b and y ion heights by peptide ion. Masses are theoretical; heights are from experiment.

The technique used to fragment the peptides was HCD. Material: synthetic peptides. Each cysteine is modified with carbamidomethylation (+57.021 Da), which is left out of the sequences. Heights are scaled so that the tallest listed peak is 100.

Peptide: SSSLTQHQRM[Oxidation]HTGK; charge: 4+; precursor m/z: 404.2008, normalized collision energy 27
147.113   7 (y1)
175.071   24 (b2)
305.182   8 (y3)
373.192   4 (y6^2)
413.872   12 (y10^3)
437.222   5 (y7^2)
451.567   12 (y11^3)
480.577   39 (y12^3)
505.751   24 (y8^2)
509.588   17 (y13^3)
569.780   6 (y9^2)
620.304   100 (y10^2)
676.846   21 (y11^2)

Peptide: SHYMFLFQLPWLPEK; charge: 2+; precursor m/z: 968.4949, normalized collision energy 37
147.113   14 (y1)
225.098   100 (b2)
276.155   5 (y2)
373.208   78 (y3)
388.162   80 (b3)
486.292   12 (y4)
519.202   15 (b4)
666.270   21 (b5)
769.424   21 (y6)
779.354   24 (b6)
926.423   4 (b7)
1054.481   10 (b8)
1167.566   9 (b9)

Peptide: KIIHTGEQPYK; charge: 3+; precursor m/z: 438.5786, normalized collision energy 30
147.113   82 (y1)
204.118   8 (y3^2)
246.668   12 (b4^2)
310.176   34 (y2)
390.224   17 (b7^2)
407.229   100 (y3)
454.253   32 (b8^2)
480.233   70 (y8^2)
492.329   20 (b4)
536.775   25 (y9^2)
584.311   43 (b10^2)
593.317   45 (y10^2)
721.352   61 (y6)
822.399   48 (y7)
907.500   18 (b8)
959.458   16 (y8)

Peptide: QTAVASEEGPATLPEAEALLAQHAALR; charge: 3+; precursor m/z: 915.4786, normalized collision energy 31
175.119   17 (y1)
230.114   43 (b2)
288.203   6 (y2)
301.151   53 (b3)
359.240   8 (y3)
400.219   29 (b4)
430.277   11 (y4)
440.262   13 (y8^2)
471.256   8 (b5)
567.336   15 (y5)
695.395   19 (y6)
745.410   44 (y14^2)
766.432   33 (y7)
801.952   12 (y15^2)
852.476   9 (y16^2)
879.516   31 (y8)
936.521   32 (y18^2)
965.031   34 (y19^2)
992.600   14 (y9)
1029.553   14 (y20^2)
1063.637   15 (y10)
1094.074   8 (y21^2)
1137.590   22 (y22^2)
1173.108   16 (y23^2)
1489.812   100 (y14)
1602.896   14 (y15)